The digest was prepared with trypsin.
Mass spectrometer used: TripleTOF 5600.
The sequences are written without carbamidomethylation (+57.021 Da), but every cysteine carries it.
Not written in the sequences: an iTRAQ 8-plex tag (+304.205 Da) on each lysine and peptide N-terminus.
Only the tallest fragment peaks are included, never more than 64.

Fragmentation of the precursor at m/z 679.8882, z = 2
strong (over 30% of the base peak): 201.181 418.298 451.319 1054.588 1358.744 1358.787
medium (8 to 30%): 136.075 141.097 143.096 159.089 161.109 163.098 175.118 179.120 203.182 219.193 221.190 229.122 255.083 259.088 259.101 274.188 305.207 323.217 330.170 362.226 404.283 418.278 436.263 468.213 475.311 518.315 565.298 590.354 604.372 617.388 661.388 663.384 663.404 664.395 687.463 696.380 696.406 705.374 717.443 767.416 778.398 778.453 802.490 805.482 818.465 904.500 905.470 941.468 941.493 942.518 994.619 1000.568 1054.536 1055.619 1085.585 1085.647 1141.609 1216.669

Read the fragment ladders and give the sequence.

With a charge of 2+, the precursor at m/z 679.8882 amounts to 1357.762 Da as a neutral molecule.

y series | from C-terminus | start H2O + H+ (19.018):
y1 175.118: +156.100 = R
y2 274.188: +99.070 = V
y? 663.384: +389.196 = an open gap
y? 778.398: +115.014 = D
y? 941.468: +163.070 = Y
What remains between the final y ion and the whole peptide (MH+)? 417.30 = L/I with the terminal +304.21

b ladder, read from the N-terminal end, beginning with a proton (1.007):
b1 418.298: +417.291 = L/I with the terminal +304.21
b3 696.380: +278.082 = maybe D + Y, or M + M(+15.99); order not shown
b? 1085.585: +389.205 = an open gap
Taking water and the last b ion from MH+ leaves 255.17 = maybe R + V; order not shown

So far the sequence reads LYD[389.205 Da]VR, with masses in place of the unread parts. L = Leu or Ile.

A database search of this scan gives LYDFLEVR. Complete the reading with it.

389.205 = FLE (calculated 389.195)
Peptide mass: 1357.755 Da (calculated).

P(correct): 98%
Matched peaks:
  136.08 imm Y
  175.12 y1
  274.19 y2
  418.30 b1
  663.38 y5
  696.38 b3
  778.40 y6
  941.47 y7
  1085.59 b6